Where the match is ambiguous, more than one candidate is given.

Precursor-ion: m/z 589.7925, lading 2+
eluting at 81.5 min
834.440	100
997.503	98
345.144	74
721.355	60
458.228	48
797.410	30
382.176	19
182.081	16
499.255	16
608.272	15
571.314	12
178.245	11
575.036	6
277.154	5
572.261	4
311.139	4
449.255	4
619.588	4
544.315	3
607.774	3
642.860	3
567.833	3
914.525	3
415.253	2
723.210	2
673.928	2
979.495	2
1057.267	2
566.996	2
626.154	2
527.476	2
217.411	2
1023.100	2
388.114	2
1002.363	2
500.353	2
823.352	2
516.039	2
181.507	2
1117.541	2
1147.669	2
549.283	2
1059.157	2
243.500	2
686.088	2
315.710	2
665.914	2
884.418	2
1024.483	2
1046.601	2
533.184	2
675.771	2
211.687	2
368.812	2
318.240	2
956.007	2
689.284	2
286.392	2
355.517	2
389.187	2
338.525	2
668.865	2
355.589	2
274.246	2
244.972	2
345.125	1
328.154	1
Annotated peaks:
- y1, 182.081
- int LY, 277.154
- b2, 311.139
- y2, 345.144
- b3, 382.176
- y3, 458.228
- y4, 571.314
- b5, 608.272
- b6, 721.355
- y6, 797.410
- b7, 834.440
- b8-H2O, 979.495
- b8, 997.503
Top hit: FYAPELLYY (99%)
Modifications: none
Monoisotopic mass: 1177.5696 Da
Precursor error: +0.7 ppm
Intensity explained: 77%
Bonds covered: 6 of 8
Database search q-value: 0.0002
Protein: Albumin (ALB, P02769)
Organism: Bos taurus
Neutral mass: 1177.570 Da
Residues the ladder does not order: F1-Y2, P4-E5

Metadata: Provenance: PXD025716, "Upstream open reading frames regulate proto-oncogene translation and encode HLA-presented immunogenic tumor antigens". The sample material stems from Homo sapiens. Experimental condition: material: CD34-enriched hematopoietic progenitor cells from mobilized blood; clinical group: benign (no hematological malignancy); extract: HLA class I peptides (W6/32 immunoaffinity); method: nano-LC-MS/MS, Orbitrap Fusion Lumos, CID, positive. Enzyme: none (no digestion step). How were the ions fragmented? By CID.